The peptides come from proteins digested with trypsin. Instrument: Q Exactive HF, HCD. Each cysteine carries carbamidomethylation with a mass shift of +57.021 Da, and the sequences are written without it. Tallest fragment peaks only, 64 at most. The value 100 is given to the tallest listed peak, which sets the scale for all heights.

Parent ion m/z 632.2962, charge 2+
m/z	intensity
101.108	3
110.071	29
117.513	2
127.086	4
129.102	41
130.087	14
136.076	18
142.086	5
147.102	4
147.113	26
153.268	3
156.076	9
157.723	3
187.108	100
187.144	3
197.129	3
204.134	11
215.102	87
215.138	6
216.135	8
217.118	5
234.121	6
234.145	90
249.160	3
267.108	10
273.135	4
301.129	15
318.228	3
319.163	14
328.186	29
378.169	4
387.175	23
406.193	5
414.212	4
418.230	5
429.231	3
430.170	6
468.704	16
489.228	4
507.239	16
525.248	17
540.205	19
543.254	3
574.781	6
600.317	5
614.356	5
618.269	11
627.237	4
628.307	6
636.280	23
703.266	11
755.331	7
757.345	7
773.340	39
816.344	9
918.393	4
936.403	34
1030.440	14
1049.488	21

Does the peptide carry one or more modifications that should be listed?
No.

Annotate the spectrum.
147.113: y1, 234.145: y2, 406.193: y4, 507.239: y5, 636.280: y6, 773.340: y7, 387.175: y7(2+), 936.403: y8, 468.704: y8(2+), 1049.488: y9, 525.248: y9(2+), 574.781: y10(2+), 215.102: b2, 328.186: b3, 628.307: b5, 757.345: b6, 1030.440: b9, 129.102: y1-H2O, 130.087: y1-NH3, 216.135: y2-H2O, 217.118: y2-NH3, 489.228: y5-H2O, 618.269: y6-H2O, 755.331: y7-H2O, 378.169: y7-H2O(2+), 918.393: y8-H2O, 187.108: a2, 267.108: internal HE, 273.135: internal YH-CO, 301.129: internal YH, 414.212: internal LYH, 430.170: internal YHE, 543.254: internal LYHE, 101.108: immonium K, 110.071: immonium H, 136.076: immonium Y

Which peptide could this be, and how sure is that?
DVLYHETGDSK
Confidence in the match: 99%

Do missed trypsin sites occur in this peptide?
None present.

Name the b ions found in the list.
b2, b3, b5, b6 and b9.

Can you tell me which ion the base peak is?
mz=187.108; ion=a2; description=the first 2 residues (DV), charge 1+, minus CO